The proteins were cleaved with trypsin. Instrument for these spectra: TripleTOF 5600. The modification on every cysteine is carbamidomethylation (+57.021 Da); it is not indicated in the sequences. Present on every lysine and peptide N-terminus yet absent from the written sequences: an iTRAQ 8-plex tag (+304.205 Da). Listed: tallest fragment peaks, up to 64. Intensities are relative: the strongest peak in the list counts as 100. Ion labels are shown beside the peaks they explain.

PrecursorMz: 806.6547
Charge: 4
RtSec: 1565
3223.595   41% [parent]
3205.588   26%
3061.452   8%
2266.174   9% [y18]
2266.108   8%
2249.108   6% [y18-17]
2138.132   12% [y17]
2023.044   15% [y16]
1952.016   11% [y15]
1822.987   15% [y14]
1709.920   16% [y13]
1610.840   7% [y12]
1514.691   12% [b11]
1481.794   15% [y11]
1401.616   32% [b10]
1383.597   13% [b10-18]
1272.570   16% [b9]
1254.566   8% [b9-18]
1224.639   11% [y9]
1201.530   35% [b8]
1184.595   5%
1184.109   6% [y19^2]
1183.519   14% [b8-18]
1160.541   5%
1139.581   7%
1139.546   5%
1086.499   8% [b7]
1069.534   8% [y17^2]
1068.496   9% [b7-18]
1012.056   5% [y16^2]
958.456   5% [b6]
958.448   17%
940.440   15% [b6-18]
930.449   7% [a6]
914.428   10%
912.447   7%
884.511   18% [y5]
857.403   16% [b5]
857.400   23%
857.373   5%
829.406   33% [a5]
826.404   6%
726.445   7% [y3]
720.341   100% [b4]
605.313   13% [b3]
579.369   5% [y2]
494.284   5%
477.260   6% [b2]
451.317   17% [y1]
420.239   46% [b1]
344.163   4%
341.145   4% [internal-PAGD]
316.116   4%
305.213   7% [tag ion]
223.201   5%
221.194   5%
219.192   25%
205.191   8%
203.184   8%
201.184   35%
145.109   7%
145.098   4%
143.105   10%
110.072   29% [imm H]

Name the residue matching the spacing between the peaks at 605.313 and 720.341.
Here the gap is 115.028, a match for aspartate (D) with its residue mass of 115.027.

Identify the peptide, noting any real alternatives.
DGQDHTQDAELVETRPAGDGTFQK
Confidence: high, 99%

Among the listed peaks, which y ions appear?
y1, y2, y3, y5, y9, y11, y12, y13, y14, y15, y16, y17, y18 and y19.

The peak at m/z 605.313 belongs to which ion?
mz=605.313; ion=b3; description=the first 3 residues (DGQ), charge 1+

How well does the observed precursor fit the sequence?
Theory gives m/z 806.6573; the error is then -3.3 ppm.